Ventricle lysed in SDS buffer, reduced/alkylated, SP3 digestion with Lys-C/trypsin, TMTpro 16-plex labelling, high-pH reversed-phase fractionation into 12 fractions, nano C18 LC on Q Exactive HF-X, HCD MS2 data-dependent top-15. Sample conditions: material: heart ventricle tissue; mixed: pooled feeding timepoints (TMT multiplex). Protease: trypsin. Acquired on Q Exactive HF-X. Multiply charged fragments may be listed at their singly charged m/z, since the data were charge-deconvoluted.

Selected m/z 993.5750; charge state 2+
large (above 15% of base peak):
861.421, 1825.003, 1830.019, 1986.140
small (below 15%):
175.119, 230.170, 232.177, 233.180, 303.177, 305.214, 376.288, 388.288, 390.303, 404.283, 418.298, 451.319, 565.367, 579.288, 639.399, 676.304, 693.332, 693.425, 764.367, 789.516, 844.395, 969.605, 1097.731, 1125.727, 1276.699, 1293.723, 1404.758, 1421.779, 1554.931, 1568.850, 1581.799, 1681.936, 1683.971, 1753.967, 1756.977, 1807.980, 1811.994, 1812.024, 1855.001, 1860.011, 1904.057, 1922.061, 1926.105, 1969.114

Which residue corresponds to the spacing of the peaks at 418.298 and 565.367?
Gap 147.069: phenylalanine (F), residue mass 147.068.

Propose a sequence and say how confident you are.
(+304.21)-LFQK(+304.21)PANFEQR
Conf.: 99%

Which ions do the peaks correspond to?
y1 = 175.119; y2 = 303.177; tag ion = 305.214; a1 = 390.303; b1 = 418.298; b2 = 565.367; y4 = 579.288; y5-NH3 = 676.304; y5 = 693.332; b3 = 693.425; y6 = 764.367; y7-NH3 = 844.395; y7 = 861.421; a4 = 1097.731; b4 = 1125.727; y8-NH3 = 1276.699; y8 = 1293.723; y9-NH3 = 1404.758; y9 = 1421.779; b8 = 1554.931; y10 = 1568.850; b9 = 1683.971; b10 = 1812.024; precursor = 1986.140

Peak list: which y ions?
y1, y2, y4, y5, y6, y7, y8, y9 and y10.

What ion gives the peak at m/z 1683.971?
m/z 1683.971, ion b9, the first 9 residues (LFQKPANFE), charge 1+.

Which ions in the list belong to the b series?
b1, b2, b3, b4, b8, b9 and b10.